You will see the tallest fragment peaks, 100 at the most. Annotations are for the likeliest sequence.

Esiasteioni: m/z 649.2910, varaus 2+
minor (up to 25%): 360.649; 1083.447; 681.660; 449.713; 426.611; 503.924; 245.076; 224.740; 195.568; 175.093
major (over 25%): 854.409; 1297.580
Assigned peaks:
ion	m/z
b2+	245.076
y8+	854.409
p+	1297.580
Hits:
1) EDAQPEHSASAR (0.60)
Observed mass: 1296.567 Da

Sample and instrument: The sample material stems from Homo sapiens. Sample conditions: strain: HCT116; material: cells; treatment: doxorubicin and biotin; dose: doxorubicin 1 µM; biotin 50 µM; time: 24 h; medium: McCoy's 5A with dialyzed FBS; extract: streptavidin enrichment of biotinylated proteins. Protease for the digest: trypsin. The mass spectrometer used for acquisition was Q Exactive. Note that fragments of known charge are reported as if singly charged.